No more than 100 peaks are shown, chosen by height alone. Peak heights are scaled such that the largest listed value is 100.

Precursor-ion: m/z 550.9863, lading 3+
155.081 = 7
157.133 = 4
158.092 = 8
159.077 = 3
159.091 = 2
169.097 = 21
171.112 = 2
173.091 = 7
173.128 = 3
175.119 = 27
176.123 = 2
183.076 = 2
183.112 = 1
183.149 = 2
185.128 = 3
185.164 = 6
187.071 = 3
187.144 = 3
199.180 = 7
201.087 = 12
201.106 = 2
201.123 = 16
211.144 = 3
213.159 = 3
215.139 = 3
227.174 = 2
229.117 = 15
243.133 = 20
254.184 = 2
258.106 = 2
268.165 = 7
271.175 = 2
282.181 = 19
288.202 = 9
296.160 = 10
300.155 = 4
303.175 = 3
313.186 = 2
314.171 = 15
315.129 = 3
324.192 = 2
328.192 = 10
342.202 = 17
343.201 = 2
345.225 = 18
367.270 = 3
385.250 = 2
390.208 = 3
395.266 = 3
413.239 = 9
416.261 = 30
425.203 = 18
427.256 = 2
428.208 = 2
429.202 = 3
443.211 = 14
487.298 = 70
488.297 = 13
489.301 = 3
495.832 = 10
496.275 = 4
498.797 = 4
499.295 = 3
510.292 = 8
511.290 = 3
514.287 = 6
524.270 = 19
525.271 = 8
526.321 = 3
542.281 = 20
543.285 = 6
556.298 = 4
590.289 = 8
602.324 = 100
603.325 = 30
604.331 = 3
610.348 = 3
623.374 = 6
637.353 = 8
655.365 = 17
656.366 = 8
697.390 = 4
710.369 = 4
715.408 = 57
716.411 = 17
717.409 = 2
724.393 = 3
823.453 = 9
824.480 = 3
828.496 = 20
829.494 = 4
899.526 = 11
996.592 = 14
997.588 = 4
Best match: EALEVLPAILDAAGIR
Probability: 0.50
Alternatives: EALEVLPALLDAAGIR - 0.50
The sequence fits with Ile and with Leu.
Peak assignments, assuming the first:
mz,ion
175.119,y(1)
288.202,y(2)
345.225,y(3)
416.261,y(4)
487.298,y(5)
602.324,y(6)
715.408,y(7)
828.496,y(8)
899.526,y(9)
996.592,y(10)
498.797,y(10)^2+
201.087,b(2)
314.171,b(3)
443.211,b(4)
542.281,b(5)
655.365,b(6)
823.453,b(8)
158.092,y(1)-17
271.175,y(2)-17
183.076,b(2)-18
296.160,b(3)-18
425.203,b(4)-18
524.270,b(5)-18
637.353,b(6)-18
173.091,a(2)
514.287,a(5)
157.133,internal AL-28
159.077,internal DA-28
169.097,internal PA
171.112,internal GI
183.149,internal LP-28
185.128,internal AL
185.164,internal VL-28
187.071,internal DA
199.180,internal IL-28
201.123,internal EV-28
211.144,internal LP
213.159,internal VL
215.139,internal LE-28
227.174,internal IL
229.117,internal EV
243.133,internal LE
258.106,internal DAA
282.181,internal LPA
300.155,internal LDA
313.186,internal AAGI
315.129,internal DAAG
324.192,internal LEV-18
342.202,internal LEV
395.266,internal LPAI
413.239,internal ALEV
510.292,internal PAILD
176.123,y(1) isotope
343.201,internal LEV isotope
488.297,y(5) isotope
489.301,y(5) 2nd isotope
499.295,y(10)^2+ isotope
511.290,internal PAILD isotope
525.271,b(5)-18 isotope
543.285,b(5) isotope
603.325,y(6) isotope
604.331,y(6) 2nd isotope
656.366,b(6) isotope
716.411,y(7) isotope
717.409,y(7) 2nd isotope
829.494,y(8) isotope
997.588,y(10) isotope

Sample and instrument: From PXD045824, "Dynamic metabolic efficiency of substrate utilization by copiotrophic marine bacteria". Organisms in this study: Alteromonas macleodii and Ruegeria pomeroyi DSS-3. Sample details: strain: DSS-3; material: cells; medium: glucose + acetate. The enzyme used for digestion was trypsin. Data were collected on Orbitrap Fusion.